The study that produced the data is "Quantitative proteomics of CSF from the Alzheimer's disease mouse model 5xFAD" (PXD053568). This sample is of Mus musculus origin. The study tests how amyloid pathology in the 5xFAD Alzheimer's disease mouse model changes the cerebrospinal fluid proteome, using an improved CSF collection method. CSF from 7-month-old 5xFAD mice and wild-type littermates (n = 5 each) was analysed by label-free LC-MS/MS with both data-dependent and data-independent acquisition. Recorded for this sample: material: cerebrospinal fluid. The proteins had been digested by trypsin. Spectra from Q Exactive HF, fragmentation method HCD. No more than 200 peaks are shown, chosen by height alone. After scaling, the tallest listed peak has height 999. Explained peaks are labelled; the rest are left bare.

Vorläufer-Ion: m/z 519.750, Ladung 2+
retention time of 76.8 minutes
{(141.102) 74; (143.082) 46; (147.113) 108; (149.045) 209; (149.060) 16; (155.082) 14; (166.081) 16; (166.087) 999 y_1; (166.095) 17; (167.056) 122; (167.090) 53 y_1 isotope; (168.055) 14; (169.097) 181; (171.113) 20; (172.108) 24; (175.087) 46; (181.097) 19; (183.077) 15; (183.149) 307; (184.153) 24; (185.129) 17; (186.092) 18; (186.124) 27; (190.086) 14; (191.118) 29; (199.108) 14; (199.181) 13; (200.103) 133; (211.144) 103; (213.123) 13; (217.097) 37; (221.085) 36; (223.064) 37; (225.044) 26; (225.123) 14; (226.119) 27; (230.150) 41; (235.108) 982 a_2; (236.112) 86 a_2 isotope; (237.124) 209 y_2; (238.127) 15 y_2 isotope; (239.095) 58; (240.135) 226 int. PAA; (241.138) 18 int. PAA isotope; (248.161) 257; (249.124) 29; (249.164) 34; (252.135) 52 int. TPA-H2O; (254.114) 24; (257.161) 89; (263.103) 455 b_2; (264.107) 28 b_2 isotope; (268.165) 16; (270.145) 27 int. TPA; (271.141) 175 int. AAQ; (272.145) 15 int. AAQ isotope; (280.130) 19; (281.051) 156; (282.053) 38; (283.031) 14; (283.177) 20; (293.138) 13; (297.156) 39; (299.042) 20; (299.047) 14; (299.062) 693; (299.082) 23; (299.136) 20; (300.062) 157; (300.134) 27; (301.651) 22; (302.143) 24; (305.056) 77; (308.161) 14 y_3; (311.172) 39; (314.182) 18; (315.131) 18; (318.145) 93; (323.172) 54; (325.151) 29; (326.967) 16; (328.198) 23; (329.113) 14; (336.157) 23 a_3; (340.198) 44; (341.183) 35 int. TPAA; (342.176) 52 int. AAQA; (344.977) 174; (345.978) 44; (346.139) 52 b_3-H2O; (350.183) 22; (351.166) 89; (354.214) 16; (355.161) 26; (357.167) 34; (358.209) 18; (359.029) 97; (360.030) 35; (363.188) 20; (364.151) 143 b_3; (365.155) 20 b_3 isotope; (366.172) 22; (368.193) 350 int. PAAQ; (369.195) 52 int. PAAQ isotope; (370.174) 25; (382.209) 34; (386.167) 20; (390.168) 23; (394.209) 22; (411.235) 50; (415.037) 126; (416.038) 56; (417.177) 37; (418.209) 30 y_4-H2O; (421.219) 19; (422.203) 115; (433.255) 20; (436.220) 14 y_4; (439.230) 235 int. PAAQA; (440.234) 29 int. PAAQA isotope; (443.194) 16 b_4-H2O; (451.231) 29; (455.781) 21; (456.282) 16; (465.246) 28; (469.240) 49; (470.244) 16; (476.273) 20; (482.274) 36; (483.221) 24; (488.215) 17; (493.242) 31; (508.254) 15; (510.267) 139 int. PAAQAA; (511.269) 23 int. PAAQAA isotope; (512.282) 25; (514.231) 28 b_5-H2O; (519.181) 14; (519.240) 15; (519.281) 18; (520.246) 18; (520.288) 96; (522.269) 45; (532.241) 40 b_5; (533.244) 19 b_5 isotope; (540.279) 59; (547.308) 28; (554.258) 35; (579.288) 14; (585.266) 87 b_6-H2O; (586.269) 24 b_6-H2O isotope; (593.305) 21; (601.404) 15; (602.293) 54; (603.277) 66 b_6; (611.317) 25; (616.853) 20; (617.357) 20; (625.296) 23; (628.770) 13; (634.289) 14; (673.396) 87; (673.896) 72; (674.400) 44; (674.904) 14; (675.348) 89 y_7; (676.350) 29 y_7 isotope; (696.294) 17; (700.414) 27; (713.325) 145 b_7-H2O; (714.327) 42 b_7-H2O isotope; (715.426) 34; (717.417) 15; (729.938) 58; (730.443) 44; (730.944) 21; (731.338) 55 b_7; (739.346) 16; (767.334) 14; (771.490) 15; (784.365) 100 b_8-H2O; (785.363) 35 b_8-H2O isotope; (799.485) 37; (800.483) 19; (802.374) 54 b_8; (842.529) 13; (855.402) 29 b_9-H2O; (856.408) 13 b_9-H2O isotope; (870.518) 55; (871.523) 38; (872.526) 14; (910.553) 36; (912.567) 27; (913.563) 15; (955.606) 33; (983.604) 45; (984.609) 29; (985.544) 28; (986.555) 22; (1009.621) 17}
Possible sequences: {"DFTPAAQAAF": "99%"}
Modifications: none
Elemental formula: C48H67N11O15
Explained intensity: 44%
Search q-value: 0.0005
Cleavage: one end was not made by the enzyme